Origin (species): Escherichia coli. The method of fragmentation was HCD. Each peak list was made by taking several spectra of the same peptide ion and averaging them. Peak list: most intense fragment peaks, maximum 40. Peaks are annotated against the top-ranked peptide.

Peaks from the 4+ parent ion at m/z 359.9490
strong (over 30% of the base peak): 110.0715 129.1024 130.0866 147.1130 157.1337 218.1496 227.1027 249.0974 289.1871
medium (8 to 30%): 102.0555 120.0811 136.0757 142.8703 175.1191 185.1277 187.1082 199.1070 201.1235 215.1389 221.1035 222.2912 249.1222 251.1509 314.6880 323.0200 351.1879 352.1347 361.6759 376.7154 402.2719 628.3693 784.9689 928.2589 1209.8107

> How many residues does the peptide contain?
Length: 13 residues.

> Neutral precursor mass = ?
The calculation (m/z − 1.00728) × 4 returns 1435.767 Da.

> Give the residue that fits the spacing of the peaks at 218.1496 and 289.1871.
The peaks are 71.0375 apart, matching alanine (A) with residue mass 71.0371.

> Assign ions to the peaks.
147.1130: y1 +K, 218.1496: y2 +A, 289.1871: y3 +A, 402.2719: y4 +L, 628.3693: y6 +PE, 314.6880: y6(2+), 185.1277: b2 +AL, 129.1024: y1-H2O, 130.0866: y1-NH3, 201.1235: y2-NH3, 157.1337: a2, 199.1070: int TP, 227.1027: int PE, 102.0555: Imm-E, 110.0715: Imm-H

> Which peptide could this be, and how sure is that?
ALEHEKTPELAAK, probability 0.99

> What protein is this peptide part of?
DNA polymerase III subunit tau (dnaX, P06710), residues 500 to 512.

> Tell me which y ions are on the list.
y1, y2, y3, y4 and y6.

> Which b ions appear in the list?
b2.

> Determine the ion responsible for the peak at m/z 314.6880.
m/z 314.6880 is assigned as y6(2+), that is, the last 6 residues (PELAAK), charge 2+.